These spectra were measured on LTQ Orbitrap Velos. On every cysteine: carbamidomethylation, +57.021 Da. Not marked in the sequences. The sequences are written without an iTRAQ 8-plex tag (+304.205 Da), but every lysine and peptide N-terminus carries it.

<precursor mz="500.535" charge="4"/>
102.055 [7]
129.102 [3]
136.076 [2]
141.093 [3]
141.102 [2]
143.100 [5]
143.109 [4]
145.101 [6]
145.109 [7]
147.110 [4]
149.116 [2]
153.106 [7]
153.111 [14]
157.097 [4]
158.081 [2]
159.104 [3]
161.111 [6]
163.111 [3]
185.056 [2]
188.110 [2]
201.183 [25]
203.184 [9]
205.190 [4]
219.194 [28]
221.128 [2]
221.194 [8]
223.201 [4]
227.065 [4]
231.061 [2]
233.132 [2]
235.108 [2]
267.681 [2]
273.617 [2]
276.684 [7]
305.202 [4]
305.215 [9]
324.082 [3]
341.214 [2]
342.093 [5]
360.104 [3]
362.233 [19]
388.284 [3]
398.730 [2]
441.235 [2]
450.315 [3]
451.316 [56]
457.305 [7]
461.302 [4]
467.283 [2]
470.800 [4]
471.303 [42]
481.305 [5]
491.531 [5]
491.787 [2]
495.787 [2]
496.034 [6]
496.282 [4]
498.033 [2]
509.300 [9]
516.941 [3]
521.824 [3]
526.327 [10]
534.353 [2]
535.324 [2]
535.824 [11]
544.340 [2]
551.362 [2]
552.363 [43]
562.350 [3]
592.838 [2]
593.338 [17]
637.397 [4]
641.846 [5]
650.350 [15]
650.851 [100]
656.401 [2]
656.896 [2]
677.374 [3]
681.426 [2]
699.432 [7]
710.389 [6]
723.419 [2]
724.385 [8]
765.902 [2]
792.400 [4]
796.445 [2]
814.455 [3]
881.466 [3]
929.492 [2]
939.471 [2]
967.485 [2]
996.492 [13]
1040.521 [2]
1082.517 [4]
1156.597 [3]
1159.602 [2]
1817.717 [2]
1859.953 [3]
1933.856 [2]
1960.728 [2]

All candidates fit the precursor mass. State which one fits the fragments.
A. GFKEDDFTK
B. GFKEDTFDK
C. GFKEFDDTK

GFKEDDFTK (A).

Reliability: confident, 99%
Peak labels:
mz,ion
650.851,b6++
451.316,y1
552.363,y2
471.303,b3++
362.233,b1
593.338,b5++
535.824,b4++
509.300,b2
305.215,whole tag
724.385,b7++
699.432,y3
276.684,y2++
102.055,immonium E
496.034,parent-H2O++++
342.093,int. EDD-H2O
481.305,a2
641.846,b6-H2O++
792.400,int. KEDD
496.282,parent-NH3++++
814.455,y4
562.350,int. KE
677.374,int. KED
360.104,int. EDD
929.492,y5
267.681,y2-H2O++
681.426,y3-H2O
341.214,y3-H2O++
796.445,y4-H2O
398.730,y4-H2O++
1040.521,y6-H2O
231.061,int. DD
765.902,b8-H2O++
534.353,y2-H2O
544.340,int. KE-H2O